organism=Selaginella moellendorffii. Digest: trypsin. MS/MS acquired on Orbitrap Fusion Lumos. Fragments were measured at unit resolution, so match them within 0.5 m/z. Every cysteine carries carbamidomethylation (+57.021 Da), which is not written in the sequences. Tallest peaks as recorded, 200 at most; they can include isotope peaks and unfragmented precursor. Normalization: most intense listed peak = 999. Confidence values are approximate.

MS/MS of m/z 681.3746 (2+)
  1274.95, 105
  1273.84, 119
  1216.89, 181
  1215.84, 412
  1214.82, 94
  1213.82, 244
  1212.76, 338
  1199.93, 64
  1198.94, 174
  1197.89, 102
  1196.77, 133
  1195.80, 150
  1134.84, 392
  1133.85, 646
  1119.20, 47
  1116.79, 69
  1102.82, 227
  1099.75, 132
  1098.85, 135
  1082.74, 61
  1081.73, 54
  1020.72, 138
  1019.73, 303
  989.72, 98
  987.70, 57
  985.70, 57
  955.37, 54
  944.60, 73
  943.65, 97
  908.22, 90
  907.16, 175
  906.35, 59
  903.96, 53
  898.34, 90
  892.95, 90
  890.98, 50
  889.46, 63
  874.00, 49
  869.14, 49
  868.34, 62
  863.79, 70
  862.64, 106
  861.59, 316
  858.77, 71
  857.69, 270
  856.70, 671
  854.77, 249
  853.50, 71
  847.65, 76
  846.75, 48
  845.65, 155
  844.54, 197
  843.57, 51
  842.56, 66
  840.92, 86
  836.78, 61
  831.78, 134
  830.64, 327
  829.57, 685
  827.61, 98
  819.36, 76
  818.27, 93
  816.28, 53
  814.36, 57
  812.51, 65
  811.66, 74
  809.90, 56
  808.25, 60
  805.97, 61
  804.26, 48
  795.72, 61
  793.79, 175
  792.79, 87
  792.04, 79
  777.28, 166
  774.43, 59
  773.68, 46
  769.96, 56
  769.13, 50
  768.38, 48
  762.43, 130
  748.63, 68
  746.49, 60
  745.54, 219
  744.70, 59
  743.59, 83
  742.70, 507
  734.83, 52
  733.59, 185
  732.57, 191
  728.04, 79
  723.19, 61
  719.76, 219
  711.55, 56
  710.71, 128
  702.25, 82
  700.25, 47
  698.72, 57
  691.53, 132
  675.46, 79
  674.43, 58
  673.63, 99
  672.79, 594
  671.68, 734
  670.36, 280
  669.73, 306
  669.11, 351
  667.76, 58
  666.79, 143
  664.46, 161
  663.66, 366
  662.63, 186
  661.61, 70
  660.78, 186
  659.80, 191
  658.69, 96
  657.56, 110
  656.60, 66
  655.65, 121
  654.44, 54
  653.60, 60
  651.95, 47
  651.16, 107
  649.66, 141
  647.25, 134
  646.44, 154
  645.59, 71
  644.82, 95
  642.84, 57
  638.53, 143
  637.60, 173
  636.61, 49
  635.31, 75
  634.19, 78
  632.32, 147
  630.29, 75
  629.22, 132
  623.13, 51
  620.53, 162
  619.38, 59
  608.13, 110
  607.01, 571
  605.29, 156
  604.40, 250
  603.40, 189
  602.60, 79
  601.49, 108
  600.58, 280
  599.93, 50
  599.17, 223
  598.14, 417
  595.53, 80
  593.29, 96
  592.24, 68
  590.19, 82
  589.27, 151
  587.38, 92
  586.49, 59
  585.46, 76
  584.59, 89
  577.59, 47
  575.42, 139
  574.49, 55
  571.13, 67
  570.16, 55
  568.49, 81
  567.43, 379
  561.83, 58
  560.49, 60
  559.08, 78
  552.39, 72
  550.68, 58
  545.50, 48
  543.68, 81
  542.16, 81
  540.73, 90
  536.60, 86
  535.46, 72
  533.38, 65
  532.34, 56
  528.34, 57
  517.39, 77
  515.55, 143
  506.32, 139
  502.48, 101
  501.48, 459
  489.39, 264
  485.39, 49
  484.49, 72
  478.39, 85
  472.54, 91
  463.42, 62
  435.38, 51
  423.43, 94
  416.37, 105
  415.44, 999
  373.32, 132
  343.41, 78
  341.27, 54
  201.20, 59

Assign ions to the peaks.
* 671.68 = y6
* 856.70 = y8
* 1133.85 = y10
* 742.70 = y7
* 501.48 = y4
* 1215.84 = b11
* 1134.84 = y10 M+1
* 567.43 = y10²⁺
* 861.59 = b8
* 1019.73 = y9
* 600.58 = y5
* 857.69 = y8 M+1
* 489.39 = b4-NH3
* 844.54 = b8-NH3
* 603.40 = b5-NH3
* 1216.89 = b11 M+1
* 620.53 = b5
* 506.32 = b4
* 1020.72 = y9 M+1
* 373.32 = y3
* 691.53 = b6
* 762.43 = b7
* 601.49 = y5 M+1
* 862.64 = b8 M+1
* 502.48 = y4 M+1
* 989.72 = b9
* 478.39 = a4
* 743.59 = y7 M+1
* 343.41 = b3
* 484.49 = y4-NH3
* 1116.79 = y10-NH3
* 201.20 = a2

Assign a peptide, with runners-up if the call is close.
  VENYNAAVQLIK | 99%

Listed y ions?
y3, y4, y5, y6, y7, y8, y9 and y10.